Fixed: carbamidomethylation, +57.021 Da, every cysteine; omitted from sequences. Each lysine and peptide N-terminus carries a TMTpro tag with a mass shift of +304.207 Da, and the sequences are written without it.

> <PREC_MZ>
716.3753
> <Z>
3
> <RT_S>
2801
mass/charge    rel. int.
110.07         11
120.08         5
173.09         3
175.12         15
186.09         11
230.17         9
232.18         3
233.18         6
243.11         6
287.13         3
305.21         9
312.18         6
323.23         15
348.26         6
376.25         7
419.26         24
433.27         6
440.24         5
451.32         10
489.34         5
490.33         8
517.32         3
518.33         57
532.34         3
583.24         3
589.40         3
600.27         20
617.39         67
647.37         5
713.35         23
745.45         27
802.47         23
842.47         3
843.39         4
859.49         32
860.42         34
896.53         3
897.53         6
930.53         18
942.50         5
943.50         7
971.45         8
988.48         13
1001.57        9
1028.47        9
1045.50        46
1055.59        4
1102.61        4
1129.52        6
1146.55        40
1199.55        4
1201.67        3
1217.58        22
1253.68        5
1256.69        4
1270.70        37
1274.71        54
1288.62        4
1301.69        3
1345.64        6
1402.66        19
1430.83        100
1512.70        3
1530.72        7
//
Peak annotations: 175.12 y(1)+ +R | 312.18 y(2)+ +H | 440.24 y(3)+ +Q | 600.27 y(4)+ +C | 713.35 y(5)+ +L | 860.42 y(6)+ +F | 988.48 y(7)+ +Q | 1045.50 y(8)+ +G | 1146.55 y(9)+ +T | 1217.58 y(10)+ +A | 1288.62 y(11)+ +A | 1345.64 y(12)+ +G | 1402.66 y(13)+ +G | 1530.72 y(14)+ +Q | 419.26 b(1)+ +N | 518.33 b(2)+ +V | 617.39 b(3)+ +V | 745.45 b(4)+ +Q | 802.47 b(5)+ +G | 859.49 b(6)+ +G | 930.53 b(7)+ +A | 1001.57 b(8)+ +A | 1102.61 b(9)+ +T | 583.24 y(4)-NH3+ | 843.39 y(6)-NH3+ | 971.45 y(7)-NH3+ | 1028.47 y(8)-NH3+ | 1129.52 y(9)-NH3+ | 1512.70 y(14)-H2O+ | 842.47 b(6)-NH3+ | 490.33 a(2)+ | 589.40 a(3)+ | 173.09 AT internal | 186.09 QG internal | 243.11 QGG internal | 287.13 TGQ internal | 110.07 imm. H | 120.08 imm. F | 305.21 tag ion
ID: NVVQGGAATGQFLCQHR
Conf.: 0.99
Mods: only the fixed ones
Protein: 4-trimethylaminobutyraldehyde dehydrogenase (Aldh9a1, Q9JLJ3)
Taxon: Rattus norvegicus
Measured neutral mass: 2146.104 Da
Cleavage: one end was not made by the enzyme

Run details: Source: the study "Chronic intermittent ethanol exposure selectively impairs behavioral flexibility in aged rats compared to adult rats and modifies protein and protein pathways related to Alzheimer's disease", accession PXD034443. Source species: Rattus norvegicus. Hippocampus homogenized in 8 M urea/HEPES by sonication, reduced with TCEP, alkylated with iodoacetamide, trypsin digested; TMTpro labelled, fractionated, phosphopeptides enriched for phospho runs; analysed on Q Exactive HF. Sample details: material: hippocampus; time: aged (70 weeks old at start); tmt mix: ethanol gavage and water gavage rats; fraction: 17. Proteins were proteolysed with trypsin. Instrument of acquisition: Q Exactive HF.